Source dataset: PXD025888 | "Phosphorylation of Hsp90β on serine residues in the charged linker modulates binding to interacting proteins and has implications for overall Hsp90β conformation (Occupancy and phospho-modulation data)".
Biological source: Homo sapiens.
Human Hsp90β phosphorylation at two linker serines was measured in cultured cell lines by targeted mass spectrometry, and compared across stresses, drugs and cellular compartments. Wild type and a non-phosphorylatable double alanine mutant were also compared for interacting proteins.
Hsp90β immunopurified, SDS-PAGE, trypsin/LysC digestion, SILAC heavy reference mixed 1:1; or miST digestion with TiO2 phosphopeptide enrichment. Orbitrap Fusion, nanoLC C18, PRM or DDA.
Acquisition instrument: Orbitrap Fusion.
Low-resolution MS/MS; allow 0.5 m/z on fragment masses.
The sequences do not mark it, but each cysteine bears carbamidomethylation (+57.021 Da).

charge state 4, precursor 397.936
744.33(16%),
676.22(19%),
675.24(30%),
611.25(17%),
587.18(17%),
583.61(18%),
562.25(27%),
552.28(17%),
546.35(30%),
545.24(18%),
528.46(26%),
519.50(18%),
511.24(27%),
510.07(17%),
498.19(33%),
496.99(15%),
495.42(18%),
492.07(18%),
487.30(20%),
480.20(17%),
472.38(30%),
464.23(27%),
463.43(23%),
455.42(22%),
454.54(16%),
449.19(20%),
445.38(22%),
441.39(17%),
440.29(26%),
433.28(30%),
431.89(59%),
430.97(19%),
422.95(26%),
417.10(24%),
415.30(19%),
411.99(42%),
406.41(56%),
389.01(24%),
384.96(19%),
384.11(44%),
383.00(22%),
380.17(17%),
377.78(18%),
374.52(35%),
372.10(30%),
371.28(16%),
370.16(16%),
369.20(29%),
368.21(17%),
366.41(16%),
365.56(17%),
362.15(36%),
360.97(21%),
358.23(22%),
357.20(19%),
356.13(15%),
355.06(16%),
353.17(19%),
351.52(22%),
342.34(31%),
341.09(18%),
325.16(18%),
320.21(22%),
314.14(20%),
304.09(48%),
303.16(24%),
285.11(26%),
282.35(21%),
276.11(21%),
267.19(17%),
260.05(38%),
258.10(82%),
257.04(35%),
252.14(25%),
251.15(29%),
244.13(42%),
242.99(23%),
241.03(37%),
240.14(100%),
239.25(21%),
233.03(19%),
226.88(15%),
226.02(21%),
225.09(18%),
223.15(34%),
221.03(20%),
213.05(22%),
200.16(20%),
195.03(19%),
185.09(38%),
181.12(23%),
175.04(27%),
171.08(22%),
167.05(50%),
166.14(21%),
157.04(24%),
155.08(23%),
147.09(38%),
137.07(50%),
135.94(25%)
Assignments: no assignments
What it could be: unidentified